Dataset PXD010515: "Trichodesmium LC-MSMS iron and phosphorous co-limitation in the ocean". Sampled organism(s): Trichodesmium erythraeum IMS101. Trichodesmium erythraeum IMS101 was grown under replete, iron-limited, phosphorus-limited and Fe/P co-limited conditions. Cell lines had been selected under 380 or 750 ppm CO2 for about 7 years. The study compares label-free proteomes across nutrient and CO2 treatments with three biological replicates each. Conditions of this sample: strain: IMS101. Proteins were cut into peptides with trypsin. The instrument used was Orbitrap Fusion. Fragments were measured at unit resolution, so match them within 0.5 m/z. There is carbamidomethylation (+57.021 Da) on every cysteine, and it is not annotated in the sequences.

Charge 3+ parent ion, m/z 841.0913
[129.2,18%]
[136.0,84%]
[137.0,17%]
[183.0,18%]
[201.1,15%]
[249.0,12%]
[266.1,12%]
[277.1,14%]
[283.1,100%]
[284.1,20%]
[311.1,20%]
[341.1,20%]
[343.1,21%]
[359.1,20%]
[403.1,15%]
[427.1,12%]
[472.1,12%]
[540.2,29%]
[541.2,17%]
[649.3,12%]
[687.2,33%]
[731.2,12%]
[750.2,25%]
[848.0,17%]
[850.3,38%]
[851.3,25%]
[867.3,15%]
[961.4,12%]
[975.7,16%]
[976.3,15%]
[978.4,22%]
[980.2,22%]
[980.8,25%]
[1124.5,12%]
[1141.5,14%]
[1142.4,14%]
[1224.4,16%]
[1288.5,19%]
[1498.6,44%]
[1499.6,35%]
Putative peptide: YFENDLLKPIFYQYFHQGAK (firm)
Mods: none
Elemental formula: C123H169N27O31
Theoretical neutral mass: 2520.2478 Da
Mass error: +1.7 ppm
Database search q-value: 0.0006
From protein: Glycine amidinotransferase (Tery_3130, Q10ZR4)
Matched peaks: y4 403.1, y5 540.2, y6 687.2, y7 850.3, y8 978.4, y9 1141.5, y10 1288.5, y12 1498.6, y12++ 750.2, b2 311.1, y2-NH3 201.1, y8-NH3 961.4, y16-H2O++ 975.7, a2 283.1, a7 867.3, b17++ or y9-NH3 1124.5, immonium Y 136.0, y7 isotope 851.3, y12 isotope 1499.6